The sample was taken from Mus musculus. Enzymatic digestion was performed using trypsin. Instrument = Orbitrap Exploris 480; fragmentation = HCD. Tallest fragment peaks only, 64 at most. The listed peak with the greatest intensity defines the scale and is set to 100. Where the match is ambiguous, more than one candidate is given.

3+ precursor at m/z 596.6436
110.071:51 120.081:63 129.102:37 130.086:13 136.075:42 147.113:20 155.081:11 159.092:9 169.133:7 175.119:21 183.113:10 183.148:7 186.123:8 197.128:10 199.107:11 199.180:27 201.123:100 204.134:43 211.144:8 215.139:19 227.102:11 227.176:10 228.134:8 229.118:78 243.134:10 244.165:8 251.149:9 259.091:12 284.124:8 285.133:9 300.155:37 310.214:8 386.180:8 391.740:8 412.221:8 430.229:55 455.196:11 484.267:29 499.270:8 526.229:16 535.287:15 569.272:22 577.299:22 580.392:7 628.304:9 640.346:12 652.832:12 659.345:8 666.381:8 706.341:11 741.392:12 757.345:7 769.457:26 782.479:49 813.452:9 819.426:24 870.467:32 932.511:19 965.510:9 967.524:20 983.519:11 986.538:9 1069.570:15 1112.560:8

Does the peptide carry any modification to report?
No, none to report.

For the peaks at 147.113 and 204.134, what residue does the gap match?
Subtraction gives 57.021, which matches the residue mass of glycine (G) (57.021).

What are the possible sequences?
VEELTFHLLEFPEGK [confident, 99%]

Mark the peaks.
[(147.113, "y(1)"), (204.134, "y(2)"), (430.229, "y(4)"), (577.299, "y(5)"), (706.341, "y(6)"), (819.426, "y(7)"), (932.511, "y(8)"), (1069.570, "y(9)"), (535.287, "y(9)^2+"), (659.345, "y(11)^2+"), (229.118, "b(2)"), (129.102, "y(1)-H2O"), (130.086, "y(1)-NH3"), (186.123, "y(2)-H2O"), (412.221, "y(4)-H2O"), (201.123, "a(2)"), (197.128, "internal LT-H2O"), (199.107, "internal PE-CO"), (199.180, "internal LL-CO"), (215.139, "internal LT"), (227.102, "internal PE"), (227.176, "internal LL"), (243.134, "internal EL"), (251.149, "internal HL"), (259.091, "internal EE"), (284.124, "internal PEG"), (285.133, "internal FH"), (386.180, "internal TFH"), (110.071, "imm(H)"), (120.081, "imm(F)")]

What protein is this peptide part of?
Calcium-independent phospholipase A2-gamma (Pnpla8, Q8K1N1), residues 377 to 391.